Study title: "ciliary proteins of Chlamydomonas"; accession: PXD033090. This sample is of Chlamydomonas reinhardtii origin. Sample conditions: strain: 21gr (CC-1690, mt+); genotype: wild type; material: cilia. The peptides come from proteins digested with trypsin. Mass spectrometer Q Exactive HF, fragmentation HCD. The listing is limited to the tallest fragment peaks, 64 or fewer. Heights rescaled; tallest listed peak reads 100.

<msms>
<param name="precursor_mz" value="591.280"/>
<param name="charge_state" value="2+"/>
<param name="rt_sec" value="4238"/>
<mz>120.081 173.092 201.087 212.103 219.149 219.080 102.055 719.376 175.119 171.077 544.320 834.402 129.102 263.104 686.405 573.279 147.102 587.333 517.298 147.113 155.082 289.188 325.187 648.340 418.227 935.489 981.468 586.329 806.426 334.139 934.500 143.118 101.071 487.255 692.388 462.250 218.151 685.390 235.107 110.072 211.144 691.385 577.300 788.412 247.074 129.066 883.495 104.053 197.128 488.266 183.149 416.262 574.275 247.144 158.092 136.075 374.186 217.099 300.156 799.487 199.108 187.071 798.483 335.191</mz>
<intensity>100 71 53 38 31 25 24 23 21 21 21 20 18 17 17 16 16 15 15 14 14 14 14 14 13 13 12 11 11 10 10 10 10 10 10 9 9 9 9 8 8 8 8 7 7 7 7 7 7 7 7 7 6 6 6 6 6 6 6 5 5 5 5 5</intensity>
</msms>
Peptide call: AEFDAMVEAAK (99%)
Calculated monoisotopic mass: 1180.5434 Da
Protein match: Nucleoside diphosphate kinase 6 (CHLRE_16g654300v5, Q69B19)
Position in protein: 240-250
Taxon: Chlamydomonas reinhardtii
Neutral mass: 1180.545 Da
Order not shown by the fragments: A1-E2
Annotation: 102.06 (imm. E); 104.05 (imm. M); 120.08 (imm. F); 129.10 (y1-H2O+); 147.11 (y1+); 173.09 (a2+); 201.09 (b2+); 218.15 (y2+); 289.19 (y3+); 300.16 (int(VEA)); 334.14 (int(FDA)); 418.23 (y4+); 517.30 (y5+); 648.34 (y6+); 719.38 (y7+); 834.40 (y8+); 981.47 (y9+)